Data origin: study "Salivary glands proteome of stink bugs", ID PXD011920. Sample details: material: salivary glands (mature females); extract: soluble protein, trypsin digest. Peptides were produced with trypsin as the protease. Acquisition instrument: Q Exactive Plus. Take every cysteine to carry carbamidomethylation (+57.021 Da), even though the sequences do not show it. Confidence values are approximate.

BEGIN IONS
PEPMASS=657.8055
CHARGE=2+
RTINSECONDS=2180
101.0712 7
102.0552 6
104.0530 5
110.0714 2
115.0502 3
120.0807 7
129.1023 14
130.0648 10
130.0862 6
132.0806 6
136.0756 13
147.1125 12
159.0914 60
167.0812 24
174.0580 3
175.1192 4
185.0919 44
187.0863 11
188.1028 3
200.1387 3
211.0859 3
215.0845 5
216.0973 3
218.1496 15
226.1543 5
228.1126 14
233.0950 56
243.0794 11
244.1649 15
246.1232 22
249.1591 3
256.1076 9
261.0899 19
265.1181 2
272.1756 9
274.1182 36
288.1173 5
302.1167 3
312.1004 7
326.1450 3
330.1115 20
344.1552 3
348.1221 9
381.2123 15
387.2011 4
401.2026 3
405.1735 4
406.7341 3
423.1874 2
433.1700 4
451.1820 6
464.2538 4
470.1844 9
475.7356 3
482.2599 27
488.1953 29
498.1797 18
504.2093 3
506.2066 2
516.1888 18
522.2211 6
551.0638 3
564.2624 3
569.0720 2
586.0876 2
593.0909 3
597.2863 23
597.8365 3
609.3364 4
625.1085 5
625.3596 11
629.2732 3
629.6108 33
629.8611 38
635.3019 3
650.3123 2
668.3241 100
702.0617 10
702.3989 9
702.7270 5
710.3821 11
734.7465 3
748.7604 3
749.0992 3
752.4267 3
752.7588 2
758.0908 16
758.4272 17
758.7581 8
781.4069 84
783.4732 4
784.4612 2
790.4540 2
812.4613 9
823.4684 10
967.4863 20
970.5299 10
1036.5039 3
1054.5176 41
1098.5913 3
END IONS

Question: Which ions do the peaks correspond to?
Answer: a1 at 102.0552, imm. M at 104.0530, y1-18 at 129.1023, y1-17 at 130.0862, imm. Y at 136.0756, y1 at 147.1125, imm. W at 159.0914, y2-18 at 200.1387, y2 at 218.1496, a2 at 233.0950, b2-18 at 243.0794, int. SW-28 at 246.1232, int. SW-18 at 256.1076, b2 at 261.0899, int. TY at 265.1181, int. SW at 274.1182, int. ADT at 288.1173, b3-18 at 330.1115, b3 at 348.1221, y3 at 381.2123, int. SWI at 387.2011, int. IADT at 401.2026, int. ADTY at 451.1820, y4-18 at 464.2538, y8-17^2 at 475.7356, y4 at 482.2599, b4-18 at 516.1888, y5 at 597.2863, b5-18 at 629.2732, y6-18 at 650.3123, y6 at 668.3241, y7 at 781.4069, y8 at 967.4863, y9-18 at 1036.5039, y9 at 1054.5176

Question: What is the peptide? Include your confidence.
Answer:
- EMSWIADTYAK (very high, 99%)

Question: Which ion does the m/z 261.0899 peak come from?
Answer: The annotation at m/z 261.0899 is b2, which stands for the first 2 residues (EM), charge 1+.